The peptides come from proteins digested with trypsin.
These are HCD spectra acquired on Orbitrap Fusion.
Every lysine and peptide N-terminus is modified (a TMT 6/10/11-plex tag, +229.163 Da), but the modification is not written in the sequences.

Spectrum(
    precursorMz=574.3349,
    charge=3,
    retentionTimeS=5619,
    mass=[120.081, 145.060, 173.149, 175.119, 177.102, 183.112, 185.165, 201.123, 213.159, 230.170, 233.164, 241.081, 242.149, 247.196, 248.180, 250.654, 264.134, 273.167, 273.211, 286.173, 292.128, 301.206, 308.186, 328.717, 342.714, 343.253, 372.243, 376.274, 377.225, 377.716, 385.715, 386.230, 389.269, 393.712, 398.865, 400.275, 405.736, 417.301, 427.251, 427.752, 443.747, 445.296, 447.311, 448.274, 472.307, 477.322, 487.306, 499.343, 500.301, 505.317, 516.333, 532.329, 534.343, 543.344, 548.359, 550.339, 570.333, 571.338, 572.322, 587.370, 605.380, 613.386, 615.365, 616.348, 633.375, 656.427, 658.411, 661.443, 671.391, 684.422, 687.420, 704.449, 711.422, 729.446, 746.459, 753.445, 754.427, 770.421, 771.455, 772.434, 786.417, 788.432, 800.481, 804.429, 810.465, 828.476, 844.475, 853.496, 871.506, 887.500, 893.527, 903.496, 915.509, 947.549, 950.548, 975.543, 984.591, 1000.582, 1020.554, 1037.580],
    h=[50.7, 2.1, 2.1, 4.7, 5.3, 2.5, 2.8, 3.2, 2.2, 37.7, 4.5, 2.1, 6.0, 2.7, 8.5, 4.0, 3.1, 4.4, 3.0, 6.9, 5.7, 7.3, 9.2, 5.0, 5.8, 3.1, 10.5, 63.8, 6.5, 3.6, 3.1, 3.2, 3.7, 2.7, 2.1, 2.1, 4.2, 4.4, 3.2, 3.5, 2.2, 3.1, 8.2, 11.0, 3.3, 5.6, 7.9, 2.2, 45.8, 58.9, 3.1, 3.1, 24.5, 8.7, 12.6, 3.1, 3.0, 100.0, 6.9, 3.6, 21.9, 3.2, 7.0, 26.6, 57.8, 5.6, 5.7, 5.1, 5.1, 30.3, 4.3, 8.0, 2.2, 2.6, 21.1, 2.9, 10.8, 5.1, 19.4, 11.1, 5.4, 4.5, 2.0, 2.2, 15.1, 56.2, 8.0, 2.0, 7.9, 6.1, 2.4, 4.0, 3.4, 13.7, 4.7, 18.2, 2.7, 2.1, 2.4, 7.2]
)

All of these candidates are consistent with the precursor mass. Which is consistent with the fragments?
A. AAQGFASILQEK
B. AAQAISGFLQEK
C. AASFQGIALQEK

B, which is AAQAISGFLQEK. Count the b and y ions that match: 8 for A, 15 for B and 7 for C.

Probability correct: 0.99
Peak identities:
m/z 120.081: immonium F
m/z 145.060: internal SG
m/z 183.112: internal IS-H2O
m/z 201.123: internal IS
m/z 230.170: whole tag
m/z 242.149: internal LQ
m/z 273.211: a1
m/z 292.128: internal SGF
m/z 301.206: b1
m/z 308.186: y3-H2O(2+)
m/z 372.243: b2
m/z 376.274: y1
m/z 472.307: a3
m/z 487.306: y2-H2O
m/z 500.301: b3
m/z 505.317: y2
m/z 543.344: a4
m/z 571.338: b4
m/z 615.365: y3-H2O
m/z 616.348: y3-NH3
m/z 633.375: y3
m/z 656.427: a5
m/z 684.422: b5
m/z 746.459: y4
m/z 753.445: b6-H2O
m/z 754.427: b6-NH3
m/z 771.455: b6
m/z 800.481: a7
m/z 810.465: b7-H2O
m/z 828.476: b7
m/z 893.527: y5
m/z 947.549: a8
m/z 950.548: y6
m/z 975.543: b8
m/z 1020.554: y7-NH3
m/z 1037.580: y7